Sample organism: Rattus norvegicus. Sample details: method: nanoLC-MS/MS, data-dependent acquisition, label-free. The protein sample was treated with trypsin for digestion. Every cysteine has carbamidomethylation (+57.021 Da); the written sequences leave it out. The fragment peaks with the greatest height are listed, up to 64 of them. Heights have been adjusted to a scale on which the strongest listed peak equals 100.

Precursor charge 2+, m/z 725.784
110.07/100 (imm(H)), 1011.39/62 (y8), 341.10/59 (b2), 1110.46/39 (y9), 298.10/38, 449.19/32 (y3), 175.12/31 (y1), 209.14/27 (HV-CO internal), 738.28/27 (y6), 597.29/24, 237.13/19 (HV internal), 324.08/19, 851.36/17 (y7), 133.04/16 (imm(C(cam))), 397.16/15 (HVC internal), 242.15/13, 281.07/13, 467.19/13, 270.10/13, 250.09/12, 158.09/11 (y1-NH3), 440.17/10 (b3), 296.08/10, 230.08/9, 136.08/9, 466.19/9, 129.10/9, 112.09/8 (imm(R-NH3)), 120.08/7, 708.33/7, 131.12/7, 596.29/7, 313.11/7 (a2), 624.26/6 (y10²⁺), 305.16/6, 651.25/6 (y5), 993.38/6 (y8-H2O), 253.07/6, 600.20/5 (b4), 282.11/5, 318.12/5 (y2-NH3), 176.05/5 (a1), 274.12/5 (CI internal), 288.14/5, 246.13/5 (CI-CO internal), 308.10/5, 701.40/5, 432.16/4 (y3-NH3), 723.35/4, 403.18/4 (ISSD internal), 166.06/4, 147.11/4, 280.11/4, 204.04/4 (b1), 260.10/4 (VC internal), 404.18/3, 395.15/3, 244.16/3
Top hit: [+43.0058]-CHVCISSDNCR (90%)
PTMs: carbamylation on the N-terminus | Molecular formula: C53H87N21O21S3 | Monoisotopic mass: 1449.5548 Da | Explained intensity: 66% | Cleavages seen: 8 of 10 | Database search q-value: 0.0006 | From protein: Lymphocyte antigen 6 family member D (Ly6d, D3ZF96) | Residues: 23-33 | Species: Rattus norvegicus | Neutral mass: 1449.553 Da